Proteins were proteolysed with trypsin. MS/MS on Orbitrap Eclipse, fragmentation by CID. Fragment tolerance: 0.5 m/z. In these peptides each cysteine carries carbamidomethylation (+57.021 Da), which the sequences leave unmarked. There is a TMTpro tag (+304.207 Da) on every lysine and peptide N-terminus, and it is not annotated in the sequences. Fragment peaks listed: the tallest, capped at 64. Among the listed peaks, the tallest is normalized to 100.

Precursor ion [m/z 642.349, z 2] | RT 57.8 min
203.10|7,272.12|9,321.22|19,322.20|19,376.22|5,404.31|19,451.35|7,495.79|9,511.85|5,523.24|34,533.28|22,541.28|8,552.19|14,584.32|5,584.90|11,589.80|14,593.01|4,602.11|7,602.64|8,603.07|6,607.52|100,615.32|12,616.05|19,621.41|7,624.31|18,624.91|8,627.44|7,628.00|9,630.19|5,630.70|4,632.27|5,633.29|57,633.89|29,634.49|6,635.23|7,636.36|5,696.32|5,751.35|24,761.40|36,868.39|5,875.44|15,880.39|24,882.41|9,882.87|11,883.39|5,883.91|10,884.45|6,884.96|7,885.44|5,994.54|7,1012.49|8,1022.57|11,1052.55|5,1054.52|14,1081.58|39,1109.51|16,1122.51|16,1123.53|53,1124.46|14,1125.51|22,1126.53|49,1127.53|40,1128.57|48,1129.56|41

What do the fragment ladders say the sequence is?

With a charge of 2+, the precursor at m/z 642.349 amounts to 1282.683 Da as a neutral molecule.

y series, C-terminal residue first, counted from water plus a proton (19.018):
y ion 523.24: +504.22 = a stretch of undetermined residues
y ion 751.35: +228.11 = a gap that could be D + L/I, or E + V, or M + P, or N + N
y ion 880.39: +129.04 = E
Beyond the last y ion, up to the whole peptide (MH+): 403.30 = V with the terminal +304.21

With a proton (1.007) as the starting point, the b ladder from the N-terminus reads:
b1 404.31: +403.30 = V with the terminal +304.21
b2 533.28: +128.97 = E
b3 632.27: +98.99 = V
b4 761.40: +129.13 = E
b5 875.44: +114.04 = N
b6 1022.57: +147.13 = F
b7 1109.51: +86.94 = S
MH+ minus water minus the last b ion: 156.17 = R

Peptide: VEVENFSR | calculated mass: 1282.684 Da.

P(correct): 99%
Matched peaks: 523.24 (y_4), 751.35 (y_6), 880.39 (y_7), 404.31 (b_1), 533.28 (b_2), 632.27 (b_3), 761.40 (b_4), 875.44 (b_5), 1022.57 (b_6), 1109.51 (b_7), 635.23 (y_5-17), 615.32 (b_3-17), 994.54 (a_6), 633.29 (prec-18^2+)